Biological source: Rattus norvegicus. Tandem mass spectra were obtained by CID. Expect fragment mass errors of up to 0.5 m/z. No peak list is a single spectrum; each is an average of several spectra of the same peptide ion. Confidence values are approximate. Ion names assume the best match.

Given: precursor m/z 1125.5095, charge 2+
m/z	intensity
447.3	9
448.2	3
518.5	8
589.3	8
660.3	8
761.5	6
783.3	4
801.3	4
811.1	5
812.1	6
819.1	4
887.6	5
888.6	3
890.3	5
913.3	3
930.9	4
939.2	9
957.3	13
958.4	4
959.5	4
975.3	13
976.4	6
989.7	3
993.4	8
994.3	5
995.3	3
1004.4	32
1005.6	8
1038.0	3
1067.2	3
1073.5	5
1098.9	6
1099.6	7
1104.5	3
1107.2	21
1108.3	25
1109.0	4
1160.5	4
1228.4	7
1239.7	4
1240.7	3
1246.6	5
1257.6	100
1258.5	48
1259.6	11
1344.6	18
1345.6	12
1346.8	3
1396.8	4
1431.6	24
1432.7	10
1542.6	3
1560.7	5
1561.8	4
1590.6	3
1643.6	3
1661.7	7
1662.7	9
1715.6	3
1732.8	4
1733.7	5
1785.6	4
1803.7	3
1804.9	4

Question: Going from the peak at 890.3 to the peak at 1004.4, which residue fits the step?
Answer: Spacing 114.1 -> asparagine (N), residue mass 114.0.

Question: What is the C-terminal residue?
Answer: Arginine (R).

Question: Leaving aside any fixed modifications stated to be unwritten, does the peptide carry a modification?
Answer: No modification to report.

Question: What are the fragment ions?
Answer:
  447.3 y4+
  448.2 y4+ 13C
  518.5 y5+
  589.3 y6+ or b6+
  660.3 y7+
  761.5 y8+
  801.3 b8-H2O+
  890.3 y9+
  939.2 y19++
  975.3 b10-H2O+
  976.4 b10-H2O+ 13C
  993.4 b10+
  994.3 b10+ 13C
  1004.4 y10+
  1005.6 y10+ 13C
  1160.5 y12+
  1228.4 b13-H2O+
  1239.7 y13-H2O+
  1246.6 b13+
  1257.6 y13+
  1258.5 y13+ 13C
  1344.6 y14+
  1345.6 y14+ 13C
  1431.6 y15+
  1432.7 y15+ 13C
  1542.6 y16-H2O+
  1560.7 y16+
  1561.8 y16+ 13C
  1590.6 b16+
  1715.6 b18-NH3+
  1732.8 b18+
  1733.7 b18+ 13C
  1803.7 b19+

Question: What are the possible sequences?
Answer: ASVDSETESSPGVNETAAASGQR
Certainty: confident, 99%